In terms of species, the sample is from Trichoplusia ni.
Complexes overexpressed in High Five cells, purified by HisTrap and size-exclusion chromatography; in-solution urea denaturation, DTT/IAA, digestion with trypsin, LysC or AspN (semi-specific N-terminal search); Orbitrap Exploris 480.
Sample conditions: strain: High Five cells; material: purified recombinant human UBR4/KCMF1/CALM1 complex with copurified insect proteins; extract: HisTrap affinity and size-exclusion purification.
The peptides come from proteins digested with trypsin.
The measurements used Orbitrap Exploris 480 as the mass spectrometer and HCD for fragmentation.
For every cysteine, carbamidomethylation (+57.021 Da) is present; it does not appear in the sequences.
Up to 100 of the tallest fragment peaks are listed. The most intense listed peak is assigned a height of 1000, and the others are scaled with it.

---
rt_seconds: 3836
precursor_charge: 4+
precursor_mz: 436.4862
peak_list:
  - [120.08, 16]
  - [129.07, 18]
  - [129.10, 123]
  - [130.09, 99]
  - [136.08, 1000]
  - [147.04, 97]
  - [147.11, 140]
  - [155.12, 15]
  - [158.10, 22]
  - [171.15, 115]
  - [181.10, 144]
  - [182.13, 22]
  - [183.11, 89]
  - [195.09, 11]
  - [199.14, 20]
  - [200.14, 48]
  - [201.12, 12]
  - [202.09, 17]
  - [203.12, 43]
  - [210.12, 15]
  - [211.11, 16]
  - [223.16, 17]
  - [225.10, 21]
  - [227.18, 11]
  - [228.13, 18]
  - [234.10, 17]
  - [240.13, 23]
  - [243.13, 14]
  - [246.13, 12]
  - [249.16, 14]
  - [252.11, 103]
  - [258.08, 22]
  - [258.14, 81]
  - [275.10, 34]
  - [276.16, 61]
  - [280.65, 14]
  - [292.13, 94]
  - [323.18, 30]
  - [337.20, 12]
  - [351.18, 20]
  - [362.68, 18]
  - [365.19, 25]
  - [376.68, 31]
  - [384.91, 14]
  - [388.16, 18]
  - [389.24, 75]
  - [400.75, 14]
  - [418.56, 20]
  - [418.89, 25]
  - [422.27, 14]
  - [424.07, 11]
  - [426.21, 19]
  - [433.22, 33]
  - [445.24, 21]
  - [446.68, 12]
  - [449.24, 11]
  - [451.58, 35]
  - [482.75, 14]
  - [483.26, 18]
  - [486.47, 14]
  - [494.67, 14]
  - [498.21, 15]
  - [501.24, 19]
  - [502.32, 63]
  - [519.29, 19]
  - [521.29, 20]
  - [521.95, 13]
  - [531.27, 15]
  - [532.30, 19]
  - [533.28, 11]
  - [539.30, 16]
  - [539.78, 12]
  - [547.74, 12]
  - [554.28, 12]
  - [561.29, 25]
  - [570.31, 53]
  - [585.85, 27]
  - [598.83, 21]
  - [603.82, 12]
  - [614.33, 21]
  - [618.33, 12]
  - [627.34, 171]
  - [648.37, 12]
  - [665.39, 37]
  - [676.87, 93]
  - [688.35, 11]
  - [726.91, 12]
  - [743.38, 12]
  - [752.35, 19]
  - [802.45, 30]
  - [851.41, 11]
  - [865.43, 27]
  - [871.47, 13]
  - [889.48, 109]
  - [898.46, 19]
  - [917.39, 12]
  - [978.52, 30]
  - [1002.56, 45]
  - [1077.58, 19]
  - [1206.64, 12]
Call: YQVVGGHISHYLLEK
Assignment confidence: near certain
Elemental formula: C81H123N21O22
Monoisotopic mass: 1741.9152 Da
Backbone bonds with an ion: 13 of 14
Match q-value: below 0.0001
Organism: Trichoplusia ni
Fragment annotation:
129.10,y1-H2O
130.09,y1-NH3
136.08,immonium Y
147.11,y1
171.15,VV-CO internal
183.11,IS-H2O internal
195.09,GH internal
199.14,VV internal
200.14,QV-CO internal
201.12,IS internal
225.10,SH internal
227.18,LL internal
228.13,QV internal
243.13,LE internal
252.11,GGH internal
258.14,y2-H2O
275.10,b2-NH3
276.16,y2
292.13,b2
351.18,VGGH internal
362.68,b7-NH3++
365.19,GGHI internal
388.16,SHY internal
389.24,y3
418.56,y11+++
418.89,y11+++ isotope
445.24,y7++
451.58,y12+++
501.24,ISHY internal
502.32,y4
531.27,b10-NH3++
539.78,b10++
570.31,y9++
598.83,y10++
618.33,y11-H2O++
627.34,y11++
648.37,y5-NH3
665.39,y5
676.87,y12++
802.45,y6
871.47,y7-H2O
889.48,y7
1002.56,y8